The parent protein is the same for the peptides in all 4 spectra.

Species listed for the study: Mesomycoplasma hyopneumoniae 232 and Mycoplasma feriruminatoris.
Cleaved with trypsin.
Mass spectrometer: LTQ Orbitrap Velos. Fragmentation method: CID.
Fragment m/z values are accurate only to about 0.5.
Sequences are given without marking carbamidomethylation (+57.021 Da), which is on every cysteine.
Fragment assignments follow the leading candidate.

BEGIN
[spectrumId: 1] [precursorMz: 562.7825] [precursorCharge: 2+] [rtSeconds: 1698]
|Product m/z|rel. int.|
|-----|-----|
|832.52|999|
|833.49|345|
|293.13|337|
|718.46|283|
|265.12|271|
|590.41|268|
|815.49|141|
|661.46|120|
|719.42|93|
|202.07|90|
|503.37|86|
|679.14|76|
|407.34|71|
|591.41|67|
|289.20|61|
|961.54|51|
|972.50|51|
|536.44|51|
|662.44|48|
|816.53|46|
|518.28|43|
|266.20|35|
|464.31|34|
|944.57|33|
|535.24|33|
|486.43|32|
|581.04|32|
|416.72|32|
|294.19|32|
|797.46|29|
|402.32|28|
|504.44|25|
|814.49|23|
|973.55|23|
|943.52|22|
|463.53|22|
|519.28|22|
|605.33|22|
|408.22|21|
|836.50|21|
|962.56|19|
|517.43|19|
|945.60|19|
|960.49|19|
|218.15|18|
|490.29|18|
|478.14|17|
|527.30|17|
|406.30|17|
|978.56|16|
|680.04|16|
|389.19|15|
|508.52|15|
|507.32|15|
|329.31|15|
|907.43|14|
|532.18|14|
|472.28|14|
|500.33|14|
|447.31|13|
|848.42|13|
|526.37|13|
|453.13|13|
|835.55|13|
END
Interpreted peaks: a2+ 265.12; y3+ 289.20; b2+ 293.13; y4+ 402.32; b3+ 407.34; b3+ isotope 408.22; b4+ 464.31; y5-NH3+ 486.43; y5+ 503.37; y5+ isotope 504.44; b5-NH3+ 518.28; b5+ 535.24; y6+ 590.41; y6+ isotope 591.41; b6-NH3+ 605.33; y7+ 661.46; y7+ isotope 662.44; y8+ 718.46; y8+ isotope 719.42; y9-H2O+ 814.49; y9-NH3+ 815.49; y9-NH3+ isotope 816.53; y9+ 832.52; y9+ isotope 833.49; b8+ 836.50; y10-H2O+ 943.52; y10-NH3+ 944.57; y10-NH3+ isotope 945.60
Peptide: YENGASTIAAK 0.99

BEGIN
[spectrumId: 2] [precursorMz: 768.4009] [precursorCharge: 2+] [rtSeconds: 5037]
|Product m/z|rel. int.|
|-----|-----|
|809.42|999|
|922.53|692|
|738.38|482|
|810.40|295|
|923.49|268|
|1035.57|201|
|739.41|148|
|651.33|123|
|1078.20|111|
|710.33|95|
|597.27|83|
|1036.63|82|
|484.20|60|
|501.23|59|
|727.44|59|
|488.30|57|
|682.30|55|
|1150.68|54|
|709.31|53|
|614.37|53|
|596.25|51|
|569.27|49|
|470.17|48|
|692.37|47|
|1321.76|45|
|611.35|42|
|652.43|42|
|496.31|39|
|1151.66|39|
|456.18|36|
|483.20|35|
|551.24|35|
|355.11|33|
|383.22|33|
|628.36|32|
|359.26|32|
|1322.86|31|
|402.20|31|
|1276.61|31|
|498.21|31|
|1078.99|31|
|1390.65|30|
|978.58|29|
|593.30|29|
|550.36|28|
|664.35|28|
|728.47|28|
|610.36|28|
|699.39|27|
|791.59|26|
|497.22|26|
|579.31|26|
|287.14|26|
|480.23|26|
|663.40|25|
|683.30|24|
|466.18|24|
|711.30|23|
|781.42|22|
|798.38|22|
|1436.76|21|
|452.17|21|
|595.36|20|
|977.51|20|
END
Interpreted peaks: y3+ 359.26; b5-H2O+ 483.20; b5-NH3+ 484.20; y4+ 488.30; b5+ 501.23; b6-H2O+ 596.25; b6-NH3+ 597.27; b6+ 614.37; y5+ 651.33; y5+ isotope 652.43; a7+ 699.39; b7-H2O+ 709.31; b7-NH3+ 710.33; b7-NH3+ isotope 711.30; b7+ 727.44; b7+ isotope 728.47; y6+ 738.38; y6+ isotope 739.41; b8-NH3+ 781.42; b8+ 798.38; y7+ 809.42; y7+ isotope 810.40; y8+ 922.53; y8+ isotope 923.49; y9+ 1035.57; y9+ isotope 1036.63; y10+ 1150.68; y10+ isotope 1151.66; b12+ 1276.61; y12+ 1321.76; y12+ isotope 1322.86; y13+ 1436.76
Peptide: VDGNDLLASYEVIK 0.99

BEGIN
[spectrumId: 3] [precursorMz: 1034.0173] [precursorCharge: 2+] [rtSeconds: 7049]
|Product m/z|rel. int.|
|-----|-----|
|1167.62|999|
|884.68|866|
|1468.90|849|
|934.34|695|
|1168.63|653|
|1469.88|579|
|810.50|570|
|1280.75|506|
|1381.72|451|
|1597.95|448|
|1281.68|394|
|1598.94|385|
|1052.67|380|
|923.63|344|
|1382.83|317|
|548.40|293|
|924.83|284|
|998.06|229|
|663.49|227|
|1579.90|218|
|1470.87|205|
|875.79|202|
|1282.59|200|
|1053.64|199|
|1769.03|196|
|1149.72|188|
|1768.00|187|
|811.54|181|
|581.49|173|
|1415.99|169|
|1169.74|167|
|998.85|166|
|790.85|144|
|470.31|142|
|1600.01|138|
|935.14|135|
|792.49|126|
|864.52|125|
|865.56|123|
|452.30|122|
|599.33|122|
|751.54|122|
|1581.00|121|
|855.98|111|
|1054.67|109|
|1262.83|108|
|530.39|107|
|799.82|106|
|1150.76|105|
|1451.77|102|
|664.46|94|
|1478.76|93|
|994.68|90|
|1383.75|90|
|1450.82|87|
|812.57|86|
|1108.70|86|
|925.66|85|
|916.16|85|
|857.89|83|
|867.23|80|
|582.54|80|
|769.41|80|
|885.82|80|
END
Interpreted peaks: b5+ 470.31; y4-H2O+ 530.39; y4+ 548.40; b6-H2O+ 581.49; b6-H2O+ isotope 582.54; b6+ 599.33; y5+ 663.49; y5+ isotope 664.46; b8-H2O+ 769.41; y6-H2O+ 792.49; y6+ 810.50; y6+ isotope 811.54; y14++ 855.98; y15++ 884.68; y7+ 923.63; y16++ 934.34; y8+ 1052.67; y8+ isotope 1053.64; y9+ 1167.62; y9+ isotope 1168.63; y10+ 1280.75; y10+ isotope 1281.68; y11+ 1381.72; y11+ isotope 1382.83; y12-H2O+ 1450.82; y12-NH3+ 1451.77; y12+ 1468.90; y12+ isotope 1469.88; y13-H2O+ 1579.90; y13-H2O+ isotope 1581.00; y13+ 1597.95; y13+ isotope 1598.94; y15+ 1768.00; y15+ isotope 1769.03
Peptide: SLVGLESTIDEIFDHTYK 0.99

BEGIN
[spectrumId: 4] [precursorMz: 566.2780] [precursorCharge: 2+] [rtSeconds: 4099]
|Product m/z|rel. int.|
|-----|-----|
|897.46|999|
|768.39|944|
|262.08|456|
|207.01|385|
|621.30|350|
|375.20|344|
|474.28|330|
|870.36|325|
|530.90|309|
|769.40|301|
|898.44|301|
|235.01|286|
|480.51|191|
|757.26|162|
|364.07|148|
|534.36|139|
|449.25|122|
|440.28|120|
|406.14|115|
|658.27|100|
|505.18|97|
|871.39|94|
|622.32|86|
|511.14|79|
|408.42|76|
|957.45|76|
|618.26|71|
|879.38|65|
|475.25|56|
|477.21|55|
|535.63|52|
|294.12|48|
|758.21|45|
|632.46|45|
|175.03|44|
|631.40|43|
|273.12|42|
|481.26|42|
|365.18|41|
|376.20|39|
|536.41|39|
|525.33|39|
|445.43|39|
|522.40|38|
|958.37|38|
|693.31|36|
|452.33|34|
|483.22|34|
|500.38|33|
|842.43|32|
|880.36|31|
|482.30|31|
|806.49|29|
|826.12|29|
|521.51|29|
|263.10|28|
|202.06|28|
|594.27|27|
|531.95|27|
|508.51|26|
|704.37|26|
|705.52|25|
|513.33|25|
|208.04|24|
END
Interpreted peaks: y1+ 175.03; a2+ 207.01; b2+ 235.01; y2+ 262.08; b3+ 364.07; b3+ isotope 365.18; y3+ 375.20; y3+ isotope 376.20; y7-H2O++ 440.28; y7++ 449.25; y4+ 474.28; y4+ isotope 475.25; a4+ 483.22; b4+ 511.14; y8++ 530.90; y5+ 621.30; y5+ isotope 622.32; b5+ 658.27; b6+ 757.26; b6+ isotope 758.21; y6+ 768.39; y6+ isotope 769.40; b7+ 870.36; b7+ isotope 871.39; y7-H2O+ 879.38; y7+ 897.46; y7+ isotope 898.44; b8+ 957.45; b8+ isotope 958.37
Peptide: AYEFM(ox)VLSR 0.99

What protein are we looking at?
Pyruvate dehydrogenase E1 component subunit alpha (pdhA, Q601D7, Mesomycoplasma hyopneumoniae).

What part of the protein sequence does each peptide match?
AYEFMVLSR (54-62), YENGASTIAAK (217-227), VDGNDLLASYEVIK (238-251), SLVGLESTIDEIFDHTYK (336-353).

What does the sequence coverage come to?
14% coverage, from 52 of 374 residues.